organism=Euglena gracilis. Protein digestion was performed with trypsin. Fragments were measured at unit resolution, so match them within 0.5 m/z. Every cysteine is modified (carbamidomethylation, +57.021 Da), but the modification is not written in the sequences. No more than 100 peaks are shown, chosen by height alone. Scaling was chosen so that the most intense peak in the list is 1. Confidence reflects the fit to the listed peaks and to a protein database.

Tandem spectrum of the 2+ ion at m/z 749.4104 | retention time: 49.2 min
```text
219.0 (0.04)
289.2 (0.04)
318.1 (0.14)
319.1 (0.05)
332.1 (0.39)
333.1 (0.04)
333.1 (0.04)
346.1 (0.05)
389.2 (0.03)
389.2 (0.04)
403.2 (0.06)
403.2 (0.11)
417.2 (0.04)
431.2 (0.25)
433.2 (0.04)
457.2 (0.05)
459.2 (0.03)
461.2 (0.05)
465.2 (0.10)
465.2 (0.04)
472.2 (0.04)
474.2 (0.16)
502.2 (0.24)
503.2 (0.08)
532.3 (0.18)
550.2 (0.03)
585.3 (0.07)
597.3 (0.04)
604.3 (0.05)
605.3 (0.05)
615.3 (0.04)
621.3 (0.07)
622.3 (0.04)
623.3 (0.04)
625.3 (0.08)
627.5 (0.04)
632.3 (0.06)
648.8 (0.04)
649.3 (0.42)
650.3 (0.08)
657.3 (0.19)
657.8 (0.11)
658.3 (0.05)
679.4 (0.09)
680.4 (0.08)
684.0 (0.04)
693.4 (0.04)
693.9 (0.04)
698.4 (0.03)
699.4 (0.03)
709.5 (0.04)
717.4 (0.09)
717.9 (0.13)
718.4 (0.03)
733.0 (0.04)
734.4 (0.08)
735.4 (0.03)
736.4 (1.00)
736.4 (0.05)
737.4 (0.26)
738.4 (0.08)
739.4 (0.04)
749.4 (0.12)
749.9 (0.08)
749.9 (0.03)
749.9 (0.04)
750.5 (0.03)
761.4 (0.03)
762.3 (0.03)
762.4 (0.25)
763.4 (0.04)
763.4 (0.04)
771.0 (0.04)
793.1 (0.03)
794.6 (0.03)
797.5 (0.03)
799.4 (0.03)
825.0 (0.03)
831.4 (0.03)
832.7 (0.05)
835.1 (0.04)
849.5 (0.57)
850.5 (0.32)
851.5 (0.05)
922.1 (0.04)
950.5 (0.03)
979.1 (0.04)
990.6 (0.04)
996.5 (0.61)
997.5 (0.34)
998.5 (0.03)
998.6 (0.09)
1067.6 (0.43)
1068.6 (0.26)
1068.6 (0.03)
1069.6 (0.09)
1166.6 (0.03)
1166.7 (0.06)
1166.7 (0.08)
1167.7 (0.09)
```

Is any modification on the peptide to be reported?
Modified: yes (oxidation on M3).

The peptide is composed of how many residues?
15 residues.

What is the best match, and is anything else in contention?
1. LAM[Oxidation]VAFLGFATAAAK - 0.99

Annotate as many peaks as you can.
289.2  y3
332.1  b3
403.2  a4
431.2  b4
461.2  y5
474.2  a5
502.2  b5
503.2  b5 isotope
532.3  y6
621.3  a6
649.3  b6
650.3  b6 isotope
657.3  y13^2+
679.4  y7
734.4  a7
736.4  y8
762.4  b7
763.4  b7 isotope
831.4  y9-H2O
849.5  y9
850.5  y9 isotope
996.5  y10
997.5  y10 isotope
1067.6  y11
1068.6  y11 isotope
1166.7  y12

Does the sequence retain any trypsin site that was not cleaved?
There are none.

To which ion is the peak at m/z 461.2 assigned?
mz=461.2; ion=y5; description=the last 5 residues (TAAAK), charge 1+